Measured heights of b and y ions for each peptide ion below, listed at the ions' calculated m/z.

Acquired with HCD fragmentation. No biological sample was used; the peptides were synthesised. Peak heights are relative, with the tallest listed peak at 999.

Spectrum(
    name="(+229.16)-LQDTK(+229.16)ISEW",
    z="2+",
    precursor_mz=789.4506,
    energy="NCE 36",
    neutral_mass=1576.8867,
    mz=[205.097,334.140,343.254,471.313,522.826,579.368,586.340,622.884,687.406,891.514,992.561,1044.645,1107.588,1235.647],
    intensity=[40,10,490,250,390,270,999,240,500,160,340,40,130,210],
    assignment=["y1","y2","b1","b2","b5²⁺","b6²⁺","b3","b7²⁺","b8²⁺","y5","y6","b5","y7","y8"]
)

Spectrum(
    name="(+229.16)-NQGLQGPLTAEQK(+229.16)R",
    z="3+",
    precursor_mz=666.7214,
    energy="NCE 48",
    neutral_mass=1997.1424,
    mz=[175.119,266.692,330.721,344.213,430.761,472.272,481.285,529.293,532.377,586.353,614.864,642.377,660.435,678.893,770.436,789.478,827.457,860.515,912.523,961.563,1037.594,1074.647,1171.700,1228.721],
    intensity=[460,10,80,609,30,380,20,999,40,40,50,380,70,20,230,40,230,50,10,60,20,40,40,60],
    assignment=["y1","y2²⁺","y3²⁺","b1","y5²⁺","b2","y6²⁺","b3","y2","y8²⁺","y9²⁺","b4","y3","y10²⁺","b5","y4","b6","y5","b13²⁺","y6","b8","y7","y8","y9"]
)

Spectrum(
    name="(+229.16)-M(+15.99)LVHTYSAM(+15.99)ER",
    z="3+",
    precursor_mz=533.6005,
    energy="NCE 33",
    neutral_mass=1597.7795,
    mz=[175.119,304.162,363.712,377.206,386.668,414.236,437.192,451.197,490.290,495.768,505.722,522.234,539.284,574.802,589.358,609.266,648.320,712.841,726.417,772.329,873.377,1010.436],
    intensity=[250,30,999,160,40,629,30,50,480,80,250,180,90,50,979,719,50,40,120,619,629,60],
    assignment=["y1","y2","b4²⁺","b1","y6²⁺","b5²⁺","y7²⁺","y3","b2","b6²⁺","y8²⁺","y4","b7²⁺","b8²⁺","b3","y5","b9²⁺","b10²⁺","b4","y6","y7","y8"]
)

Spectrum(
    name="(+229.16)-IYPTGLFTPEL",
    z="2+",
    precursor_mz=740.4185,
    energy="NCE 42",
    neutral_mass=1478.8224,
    mz=[132.102,261.145,343.254,358.197,459.245,506.318,603.370,704.418,761.440,874.524,1021.592,1122.640],
    intensity=[50,90,829,559,50,999,30,140,829,460,110,20],
    assignment=["y1","y2","b1","y3","y4","b2","b3","b4","b5","b6","b7","b8"]
)

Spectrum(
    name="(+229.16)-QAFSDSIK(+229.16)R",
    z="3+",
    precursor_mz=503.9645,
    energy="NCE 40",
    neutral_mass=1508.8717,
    mz=[120.081,175.119,266.692,358.229,366.750,424.264,429.266,467.780,541.314,576.334,576.832,663.366,732.493,778.393,865.425,934.552,978.509,1081.620,1152.657],
    intensity=[310,739,20,460,999,40,460,40,80,210,150,80,80,529,160,80,70,50,130],
    assignment=["F immonium","y1","y2²⁺","b1","y4²⁺","y5²⁺","b2","y6²⁺","y7²⁺","b3","y8²⁺","b4","y4","b5","b6","y6","b7","y7","y8"]
)

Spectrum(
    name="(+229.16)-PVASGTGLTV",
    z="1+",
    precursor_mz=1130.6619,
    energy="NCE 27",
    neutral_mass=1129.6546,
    mz=[327.223,426.291,497.328,584.361,634.341,641.382,705.378,742.430,799.451,912.535,1013.583],
    intensity=[10,539,679,470,20,230,30,460,360,999,599],
    assignment=["b1","b2","b3","b4","y7","b5","y8","b6","b7","b8","b9"]
)

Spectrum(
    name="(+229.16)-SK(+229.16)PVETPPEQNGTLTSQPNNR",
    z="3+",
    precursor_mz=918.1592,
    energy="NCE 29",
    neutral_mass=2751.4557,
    mz=[175.119,317.202,337.734,435.794,500.258,500.316,550.839,599.366,628.316,674.460,712.414,715.348,776.443,778.377,816.396,826.903,833.464,861.975,870.581,877.427,929.480,969.041,999.624,1019.565,1030.528,1087.549,1100.672,1127.110,1201.592,1289.679,1329.651,1423.820,1458.693,1555.746,1652.799,1753.846],
    intensity=[53,26,105,105,289,342,579,158,79,158,210,158,184,53,289,999,131,79,79,26,184,53,342,53,105,263,683,53,263,26,158,53,79,289,237,53],
    assignment=["y1","b1","b2²⁺","b4²⁺","y4","b5²⁺","b6²⁺","b7²⁺","y5","b2","b9²⁺","y6","b10²⁺","y14²⁺","y7","y15²⁺","b11²⁺","b12²⁺","b4","y16²⁺","y8","b14²⁺","b5","b15²⁺","y9","y10","b6","b17²⁺","y11","b20²⁺","y12","b9","y13","y14","y15","y16"]
)

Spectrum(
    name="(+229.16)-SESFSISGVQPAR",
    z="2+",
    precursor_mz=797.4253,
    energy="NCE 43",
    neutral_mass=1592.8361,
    mz=[175.119,246.156,317.202,343.209,446.245,471.267,533.277,570.336,627.357,680.345,714.389,767.377,827.473,880.461,914.505,967.493,1024.515,1061.574,1123.583,1148.606,1251.642,1277.648],
    intensity=[999,50,500,589,669,130,599,50,160,539,230,919,130,250,210,220,400,130,130,210,40,50],
    assignment=["y1","y2","b1","y3","b2","y4","b3","y5","y6","b4","y7","b5","y8","b6","y9","b7","b8","y10","b9","y11","b10","y12"]
)

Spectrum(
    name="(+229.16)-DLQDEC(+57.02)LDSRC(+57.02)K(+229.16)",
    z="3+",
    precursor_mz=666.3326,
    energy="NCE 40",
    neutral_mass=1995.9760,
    mz=[345.197,376.276,390.223,458.281,536.306,584.294,586.340,648.816,701.367,779.440,826.900,830.409,990.440,1007.551,1103.524,1218.551],
    intensity=[500,260,999,210,350,70,180,150,549,90,110,230,110,40,40,230],
    assignment=["b1","y1","y4²⁺","b2","y2","y7²⁺","b3","y8²⁺","b4","y4","y11²⁺","b5","b6","y6","b7","b8"]
)

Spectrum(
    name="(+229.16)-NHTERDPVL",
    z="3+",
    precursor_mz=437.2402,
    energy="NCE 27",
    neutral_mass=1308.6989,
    mz=[132.102,231.170,241.140,291.664,328.223,344.213,415.224,434.235,443.250,481.272,491.749,540.275,589.809,728.394,829.441],
    intensity=[370,20,140,80,50,90,10,50,20,110,480,659,999,90,80],
    assignment=["y1","y2","b2²⁺","b3²⁺","y3","b1","y7²⁺","b5²⁺","y4","b2","b6²⁺","b7²⁺","b8²⁺","y6","y7"]
)

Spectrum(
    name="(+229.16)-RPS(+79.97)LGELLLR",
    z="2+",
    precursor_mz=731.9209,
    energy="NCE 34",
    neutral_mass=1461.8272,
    mz=[175.119,288.203,386.271,401.287,475.239,514.371,531.781,588.323,643.414,644.865,700.435,813.519,949.471,1288.723],
    intensity=[619,70,999,60,50,240,70,50,50,30,180,160,10,20],
    assignment=["y1","y2","b1","y3","b6²⁺","y4","b7²⁺","b8²⁺","y5","b9²⁺","y6","y7","b6","b9"]
)

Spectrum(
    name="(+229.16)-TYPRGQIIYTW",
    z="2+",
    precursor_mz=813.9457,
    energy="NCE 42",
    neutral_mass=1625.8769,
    mz=[205.097,306.145,331.218,402.732,466.761,494.281,523.303,579.845,661.377,747.435,804.457,932.515,1045.599,1133.610,1158.683,1296.674],
    intensity=[529,338,485,132,470,999,397,279,132,88,323,264,323,162,162,88],
    assignment=["y1","y2","b1","b5²⁺","b6²⁺","b2","b7²⁺","b8²⁺","b9²⁺","b4","b5","b6","b7","y9","b8","y10"]
)

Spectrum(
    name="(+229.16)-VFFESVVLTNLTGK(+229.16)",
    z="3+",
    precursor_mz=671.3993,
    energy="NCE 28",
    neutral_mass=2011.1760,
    mz=[329.239,376.276,433.297,476.307,534.345,623.375,647.429,752.418,761.472,839.450,862.520,938.518,975.604,1037.587,1150.671,1251.719],
    intensity=[10,90,679,10,999,30,220,50,200,160,170,380,50,380,100,20],
    assignment=["b1","y1","y2","b2","y3","b3","y4","b4","y5","b5","y6","b6","y7","b7","b8","b9"]
)

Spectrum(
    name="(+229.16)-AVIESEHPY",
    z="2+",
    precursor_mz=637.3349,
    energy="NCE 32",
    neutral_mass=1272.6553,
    mz=[182.081,279.134,301.207,400.276,416.193,498.272,513.360,546.798,642.402,729.434,858.477,973.463,995.536],
    intensity=[30,739,40,90,30,280,100,60,190,170,999,10,360],
    assignment=["y1","y2","b1","b2","y3","b7²⁺","b3","b8²⁺","b4","b5","b6","y8","b7"]
)